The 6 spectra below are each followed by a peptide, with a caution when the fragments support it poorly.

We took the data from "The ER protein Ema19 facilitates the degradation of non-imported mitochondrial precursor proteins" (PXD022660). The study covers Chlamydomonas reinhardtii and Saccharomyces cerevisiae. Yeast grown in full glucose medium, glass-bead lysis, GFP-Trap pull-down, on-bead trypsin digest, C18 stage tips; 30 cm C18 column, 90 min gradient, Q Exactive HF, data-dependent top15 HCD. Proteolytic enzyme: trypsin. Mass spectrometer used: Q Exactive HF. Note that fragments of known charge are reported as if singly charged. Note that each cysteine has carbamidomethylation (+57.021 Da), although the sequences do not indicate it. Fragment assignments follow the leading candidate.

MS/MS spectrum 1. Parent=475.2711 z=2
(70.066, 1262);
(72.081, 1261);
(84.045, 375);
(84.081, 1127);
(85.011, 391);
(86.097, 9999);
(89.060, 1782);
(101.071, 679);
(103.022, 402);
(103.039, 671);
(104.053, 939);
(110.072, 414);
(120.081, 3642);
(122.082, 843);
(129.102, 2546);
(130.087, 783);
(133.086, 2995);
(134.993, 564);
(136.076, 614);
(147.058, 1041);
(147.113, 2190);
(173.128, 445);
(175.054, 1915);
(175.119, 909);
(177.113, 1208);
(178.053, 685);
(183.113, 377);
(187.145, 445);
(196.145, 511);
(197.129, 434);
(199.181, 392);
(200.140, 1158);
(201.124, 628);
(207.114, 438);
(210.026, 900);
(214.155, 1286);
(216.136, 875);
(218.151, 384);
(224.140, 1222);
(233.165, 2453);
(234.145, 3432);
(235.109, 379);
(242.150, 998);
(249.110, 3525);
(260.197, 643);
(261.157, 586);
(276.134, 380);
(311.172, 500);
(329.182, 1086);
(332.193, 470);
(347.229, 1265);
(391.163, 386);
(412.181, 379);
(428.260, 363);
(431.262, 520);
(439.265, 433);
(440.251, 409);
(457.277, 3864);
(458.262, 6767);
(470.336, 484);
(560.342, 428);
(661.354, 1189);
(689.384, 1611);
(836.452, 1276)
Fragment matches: none made
Possible identities: none found

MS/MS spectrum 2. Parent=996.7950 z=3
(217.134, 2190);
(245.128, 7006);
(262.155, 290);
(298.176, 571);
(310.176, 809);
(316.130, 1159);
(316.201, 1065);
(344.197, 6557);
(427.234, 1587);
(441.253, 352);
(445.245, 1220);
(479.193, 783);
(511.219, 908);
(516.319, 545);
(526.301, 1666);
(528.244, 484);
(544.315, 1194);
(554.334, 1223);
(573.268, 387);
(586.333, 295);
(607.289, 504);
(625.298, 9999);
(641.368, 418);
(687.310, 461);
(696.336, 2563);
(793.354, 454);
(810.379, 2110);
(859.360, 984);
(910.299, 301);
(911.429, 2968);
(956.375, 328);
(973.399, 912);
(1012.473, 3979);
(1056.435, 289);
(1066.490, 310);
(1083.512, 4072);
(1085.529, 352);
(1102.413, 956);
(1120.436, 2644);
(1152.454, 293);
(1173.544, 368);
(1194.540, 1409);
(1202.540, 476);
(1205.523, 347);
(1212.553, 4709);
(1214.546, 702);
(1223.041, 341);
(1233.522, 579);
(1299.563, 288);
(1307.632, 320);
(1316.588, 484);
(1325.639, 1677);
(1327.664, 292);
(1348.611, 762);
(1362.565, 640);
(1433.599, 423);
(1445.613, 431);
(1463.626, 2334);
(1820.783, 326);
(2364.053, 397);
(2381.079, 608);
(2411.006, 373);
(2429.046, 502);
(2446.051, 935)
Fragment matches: none made
Possible identities: unknown

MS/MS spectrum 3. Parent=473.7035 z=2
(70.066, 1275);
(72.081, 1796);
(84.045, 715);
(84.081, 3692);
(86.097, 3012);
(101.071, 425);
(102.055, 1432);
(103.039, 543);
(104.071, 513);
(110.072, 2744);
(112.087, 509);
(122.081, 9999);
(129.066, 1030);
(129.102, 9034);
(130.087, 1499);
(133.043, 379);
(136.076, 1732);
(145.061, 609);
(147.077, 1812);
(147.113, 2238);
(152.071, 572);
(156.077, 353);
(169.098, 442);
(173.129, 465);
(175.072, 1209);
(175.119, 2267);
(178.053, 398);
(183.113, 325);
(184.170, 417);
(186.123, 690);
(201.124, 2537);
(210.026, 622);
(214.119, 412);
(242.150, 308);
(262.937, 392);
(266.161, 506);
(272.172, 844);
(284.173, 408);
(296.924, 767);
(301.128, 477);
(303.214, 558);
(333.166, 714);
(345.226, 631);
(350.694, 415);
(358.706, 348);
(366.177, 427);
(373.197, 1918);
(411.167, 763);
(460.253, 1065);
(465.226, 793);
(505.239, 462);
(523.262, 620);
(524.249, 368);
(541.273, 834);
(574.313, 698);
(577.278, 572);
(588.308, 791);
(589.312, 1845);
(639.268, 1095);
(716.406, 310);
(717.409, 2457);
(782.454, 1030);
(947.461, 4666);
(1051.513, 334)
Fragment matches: none made
Possible identities: no reliable match

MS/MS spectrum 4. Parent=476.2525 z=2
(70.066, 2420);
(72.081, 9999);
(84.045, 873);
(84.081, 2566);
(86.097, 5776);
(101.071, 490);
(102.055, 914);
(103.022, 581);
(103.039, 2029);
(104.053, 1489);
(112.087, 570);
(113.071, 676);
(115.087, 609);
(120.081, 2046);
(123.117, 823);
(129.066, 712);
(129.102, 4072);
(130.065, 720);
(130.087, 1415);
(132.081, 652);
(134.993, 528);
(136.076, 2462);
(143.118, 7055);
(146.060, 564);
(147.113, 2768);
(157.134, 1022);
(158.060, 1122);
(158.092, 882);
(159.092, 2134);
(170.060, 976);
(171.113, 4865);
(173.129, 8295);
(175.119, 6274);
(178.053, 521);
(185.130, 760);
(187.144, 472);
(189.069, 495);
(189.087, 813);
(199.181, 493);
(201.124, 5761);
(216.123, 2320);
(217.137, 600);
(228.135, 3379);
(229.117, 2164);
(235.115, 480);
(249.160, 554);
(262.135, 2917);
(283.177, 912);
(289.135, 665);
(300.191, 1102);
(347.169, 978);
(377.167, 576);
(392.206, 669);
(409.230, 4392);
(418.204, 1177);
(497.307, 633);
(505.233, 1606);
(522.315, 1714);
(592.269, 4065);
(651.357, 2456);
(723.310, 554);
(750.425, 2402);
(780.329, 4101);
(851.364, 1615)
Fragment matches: none made
Possible identities: unknown

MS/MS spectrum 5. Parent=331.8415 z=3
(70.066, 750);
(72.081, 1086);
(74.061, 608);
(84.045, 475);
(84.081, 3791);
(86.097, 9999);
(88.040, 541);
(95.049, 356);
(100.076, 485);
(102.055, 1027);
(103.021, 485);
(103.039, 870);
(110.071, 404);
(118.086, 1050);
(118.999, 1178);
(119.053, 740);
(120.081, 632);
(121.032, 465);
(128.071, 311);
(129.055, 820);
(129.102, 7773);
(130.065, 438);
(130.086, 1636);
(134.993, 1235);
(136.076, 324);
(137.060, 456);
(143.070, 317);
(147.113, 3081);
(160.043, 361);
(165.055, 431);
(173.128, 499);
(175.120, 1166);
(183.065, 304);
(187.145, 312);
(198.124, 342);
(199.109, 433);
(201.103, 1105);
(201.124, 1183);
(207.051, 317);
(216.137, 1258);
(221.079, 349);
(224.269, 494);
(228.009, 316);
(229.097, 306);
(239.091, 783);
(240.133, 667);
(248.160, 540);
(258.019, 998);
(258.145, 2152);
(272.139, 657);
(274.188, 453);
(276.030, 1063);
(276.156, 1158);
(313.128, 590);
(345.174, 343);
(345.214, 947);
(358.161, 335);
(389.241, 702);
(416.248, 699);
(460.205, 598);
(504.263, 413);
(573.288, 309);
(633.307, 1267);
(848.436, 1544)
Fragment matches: none made
Possible identities: unknown

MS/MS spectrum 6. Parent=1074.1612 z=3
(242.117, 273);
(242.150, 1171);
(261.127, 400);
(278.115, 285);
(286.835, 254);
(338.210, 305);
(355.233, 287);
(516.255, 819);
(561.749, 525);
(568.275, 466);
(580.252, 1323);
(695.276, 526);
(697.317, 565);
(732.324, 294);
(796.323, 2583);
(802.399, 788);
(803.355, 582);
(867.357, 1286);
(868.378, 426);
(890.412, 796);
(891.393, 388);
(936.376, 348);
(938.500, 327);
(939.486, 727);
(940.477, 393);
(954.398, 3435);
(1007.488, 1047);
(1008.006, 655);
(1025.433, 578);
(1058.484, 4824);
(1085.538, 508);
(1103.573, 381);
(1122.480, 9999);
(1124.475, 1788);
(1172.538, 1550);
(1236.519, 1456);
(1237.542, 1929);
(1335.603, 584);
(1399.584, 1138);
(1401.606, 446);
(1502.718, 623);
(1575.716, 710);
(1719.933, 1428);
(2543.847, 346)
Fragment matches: 242.150 b2 | 278.115 internal YN | 338.210 b3-NH3 | 355.233 b3 | 516.255 y5-CH4SO | 561.749 y11++ | 580.252 y5 | 695.276 y6 | 697.317 b6-NH3 | 732.324 y7-CH4SO | 796.323 y7 | 867.357 y8 | 936.376 y9-H2O | 938.500 b8-NH3 | 954.398 y9 | 1025.433 y10 | 1058.484 y11-CH4SO | 1085.538 b9-NH3 | 1122.480 y11 | 1124.475 y21-H2O++ | 1236.519 y12 | 1399.584 y13 | 1502.718 b13-NH3
Possible identities:
  QLLDDEKIFSQTTNSTYNPASATDNM(+15.99)SGR (probable)
Monoisotopic mass: 3219.4626 Da
Precursor error: -0.3 ppm
Cleavages seen: 11 of 28
Source protein: Nucleoporin NUP192 (NUP192, P47054)
Taxon: Saccharomyces cerevisiae
Order not fixed by the main ion series: Q1-L2, D4-T16, N25-R29